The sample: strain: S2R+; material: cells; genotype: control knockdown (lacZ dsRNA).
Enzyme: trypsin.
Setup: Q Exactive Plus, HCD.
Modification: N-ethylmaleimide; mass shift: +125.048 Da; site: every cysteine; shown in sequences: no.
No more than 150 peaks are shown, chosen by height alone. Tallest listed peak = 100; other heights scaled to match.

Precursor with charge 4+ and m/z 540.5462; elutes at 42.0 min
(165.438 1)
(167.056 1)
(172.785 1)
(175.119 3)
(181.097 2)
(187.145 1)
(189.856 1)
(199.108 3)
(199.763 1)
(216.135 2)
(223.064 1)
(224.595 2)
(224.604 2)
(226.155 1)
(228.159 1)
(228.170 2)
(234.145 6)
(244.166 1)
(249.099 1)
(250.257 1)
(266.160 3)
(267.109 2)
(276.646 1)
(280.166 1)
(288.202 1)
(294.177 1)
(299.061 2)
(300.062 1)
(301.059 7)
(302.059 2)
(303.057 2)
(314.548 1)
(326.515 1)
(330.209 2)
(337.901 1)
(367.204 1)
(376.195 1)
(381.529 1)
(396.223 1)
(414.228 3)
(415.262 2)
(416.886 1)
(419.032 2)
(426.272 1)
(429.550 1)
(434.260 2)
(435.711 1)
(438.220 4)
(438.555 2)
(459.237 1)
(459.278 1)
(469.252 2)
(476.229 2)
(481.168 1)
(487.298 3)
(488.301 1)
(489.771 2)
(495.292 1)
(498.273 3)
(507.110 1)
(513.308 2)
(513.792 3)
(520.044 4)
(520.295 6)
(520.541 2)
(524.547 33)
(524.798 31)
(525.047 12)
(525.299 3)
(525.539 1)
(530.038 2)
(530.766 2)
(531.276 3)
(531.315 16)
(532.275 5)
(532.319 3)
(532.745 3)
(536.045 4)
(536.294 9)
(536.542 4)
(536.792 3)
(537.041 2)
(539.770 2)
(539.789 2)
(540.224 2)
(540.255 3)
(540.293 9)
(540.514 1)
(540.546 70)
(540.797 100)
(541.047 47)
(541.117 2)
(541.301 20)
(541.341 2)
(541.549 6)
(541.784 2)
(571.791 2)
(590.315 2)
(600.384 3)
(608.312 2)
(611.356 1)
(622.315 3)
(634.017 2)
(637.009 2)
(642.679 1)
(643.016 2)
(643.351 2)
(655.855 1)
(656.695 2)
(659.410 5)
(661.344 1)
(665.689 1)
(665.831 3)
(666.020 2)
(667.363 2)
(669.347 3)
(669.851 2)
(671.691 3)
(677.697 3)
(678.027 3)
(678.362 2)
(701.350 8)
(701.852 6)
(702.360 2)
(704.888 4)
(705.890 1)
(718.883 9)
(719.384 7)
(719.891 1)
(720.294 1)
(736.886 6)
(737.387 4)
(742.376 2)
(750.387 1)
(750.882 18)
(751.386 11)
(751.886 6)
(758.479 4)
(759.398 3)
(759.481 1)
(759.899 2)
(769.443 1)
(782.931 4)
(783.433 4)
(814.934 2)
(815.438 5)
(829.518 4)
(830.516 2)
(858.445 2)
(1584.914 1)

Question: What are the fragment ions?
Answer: 234.145 = y2; 434.260 = y4; 531.315 = y5; 266.160 = y5++; 659.410 = y6; 330.209 = y6++; 758.479 = y7; 829.518 = y8; 415.262 = y8++; 469.252 = b5; 414.228 = b8++; 498.273 = b10++; 571.791 = b11++; 381.529 = b11+++; 622.315 = b12++; 665.831 = b13++; 701.350 = b14++; 750.882 = b15++; 814.934 = b16++; 642.679 = b19+++; 671.691 = b20+++; 216.135 = y2-H2O; 513.308 = y5-H2O; 276.646 = b6-H2O++; 742.376 = b15-NH3++; 524.547 = parent-CH4SO++++; 536.045 = parent-H2O++++; 536.294 = parent-NH3++++; 540.546 = parent++++; 426.272 = int(VKPT); 524.798 = parent-CH4SO++++ M+1; 525.047 = parent-CH4SO++++ M+2; 525.299 = parent-CH4SO++++ M+3; 532.319 = y5 M+1; 536.542 = parent-NH3++++ M+1; 536.792 = parent-NH3++++ M+2; 537.041 = parent-NH3++++ M+3; 540.797 = parent++++ M+1; 541.047 = parent++++ M+2; 541.301 = parent++++ M+3; 643.016 = b19+++ M+1; 643.351 = b19+++ M+2; 701.852 = b14++ M+1; 702.360 = b14++ M+2; 751.386 = b15++ M+1; 751.886 = b15++ M+2; 759.481 = y7 M+1; 830.516 = y8 M+1

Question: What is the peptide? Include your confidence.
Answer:
1) RGPSATTRPAM(ox)TSAVKPTVSK 99%

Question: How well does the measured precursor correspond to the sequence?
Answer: theoretical_mz=540.5455; error=+1.3 ppm.

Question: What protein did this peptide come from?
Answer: MIP15933p (Eb1-RA, D3DMK3), residues 186 to 206; the same sequence is also encoded elsewhere (other genes: 1).

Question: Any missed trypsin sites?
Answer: Yes, 1: after R1.

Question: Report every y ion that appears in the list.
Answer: y2, y4, y5, y6, y7 and y8.